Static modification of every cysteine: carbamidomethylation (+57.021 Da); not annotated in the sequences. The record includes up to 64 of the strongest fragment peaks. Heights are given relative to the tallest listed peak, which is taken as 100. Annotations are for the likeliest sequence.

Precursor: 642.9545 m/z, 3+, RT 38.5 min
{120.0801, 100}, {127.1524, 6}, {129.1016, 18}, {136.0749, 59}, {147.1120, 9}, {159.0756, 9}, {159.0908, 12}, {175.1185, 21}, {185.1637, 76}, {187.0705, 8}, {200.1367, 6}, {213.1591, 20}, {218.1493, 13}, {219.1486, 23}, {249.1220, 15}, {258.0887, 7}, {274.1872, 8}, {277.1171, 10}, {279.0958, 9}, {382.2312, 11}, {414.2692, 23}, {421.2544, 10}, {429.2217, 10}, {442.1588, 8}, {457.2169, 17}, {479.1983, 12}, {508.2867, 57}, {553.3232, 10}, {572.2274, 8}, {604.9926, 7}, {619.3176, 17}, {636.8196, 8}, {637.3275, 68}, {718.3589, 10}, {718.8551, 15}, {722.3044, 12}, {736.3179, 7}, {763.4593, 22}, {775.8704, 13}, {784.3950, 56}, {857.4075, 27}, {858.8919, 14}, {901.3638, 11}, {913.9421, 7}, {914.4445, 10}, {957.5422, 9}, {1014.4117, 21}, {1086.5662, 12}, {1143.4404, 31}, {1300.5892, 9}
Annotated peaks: immonium F 120.0801; immonium Y 136.0749; int. GE-28 159.0756; y1 175.1185; int. GE 187.0705; int. EF-28 249.1220; int. PC 258.0887; y2 274.1872; int. EF 277.1171; y3 421.2544; a4 429.2217; b4 457.2169; b9(2+) 479.1983; y4 508.2867; b11(2+) 572.2274; y5-18 619.3176; y5 637.3275; y6 784.3950; b10 1014.4117; b11 1143.4404
Hits:
#1 YGVHPCGEGGEFESFVR - 99%
Mods: only the fixed ones | Precursor error: +2.6 ppm | Matched intensity: 55% | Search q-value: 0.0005 | Protein's organism: Caenorhabditis elegans | Observed mass: 1925.842 Da | Residues the ladder does not order: Y1-H4, P5-G9

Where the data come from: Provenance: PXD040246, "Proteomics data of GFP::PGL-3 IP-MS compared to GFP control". Origin (species): Caenorhabditis elegans. Sample details: material: embryos; treatment: heat stress (26 °C); extract: GFP-Trap immunoprecipitation. Enzyme used for proteolysis: trypsin. Fragment spectra were generated by HCD and measured on Orbitrap Exploris 480.